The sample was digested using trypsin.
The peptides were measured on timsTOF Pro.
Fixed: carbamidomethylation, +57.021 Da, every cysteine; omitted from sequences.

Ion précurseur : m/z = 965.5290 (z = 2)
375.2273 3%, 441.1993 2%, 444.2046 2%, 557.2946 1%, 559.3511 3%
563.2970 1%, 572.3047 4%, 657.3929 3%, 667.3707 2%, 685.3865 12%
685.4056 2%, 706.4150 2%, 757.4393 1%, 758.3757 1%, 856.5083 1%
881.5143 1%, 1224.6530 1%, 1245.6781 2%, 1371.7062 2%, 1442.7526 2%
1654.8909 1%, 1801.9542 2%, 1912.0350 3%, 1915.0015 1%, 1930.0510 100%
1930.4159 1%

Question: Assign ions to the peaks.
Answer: 375.2273 = y3 +VEK | 559.3511 = y5 +AI | 706.4150 = y6 +F | 1245.6781 = y11 | 1801.9542 = y16 | 572.3047 = b5 | 685.3865 = b6 +L | 881.5143 = b8 +PV | 563.2970 = b10²⁺ +DE | 1224.6530 = b11 +V | 1371.7062 = b12 +F | 1442.7526 = b13 +A | 1654.8909 = b15 +IV | 667.3707 = b6-H2O | 657.3929 = a6 | 1930.0510 = parent | 441.1993 = int. PVDE

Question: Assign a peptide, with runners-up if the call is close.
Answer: KINSELPVDEVFAIVEK
Confidence: 99%

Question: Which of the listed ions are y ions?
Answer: y3, y5, y6, y11 and y16.

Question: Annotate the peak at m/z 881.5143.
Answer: Peak at m/z 881.5143, assigned b8: the first 8 residues (KINSELPV), charge 1+.

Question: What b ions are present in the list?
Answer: b5, b6, b8, b10, b11, b12, b13 and b15.

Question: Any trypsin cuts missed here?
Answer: The number of missed sites is 1: after K1.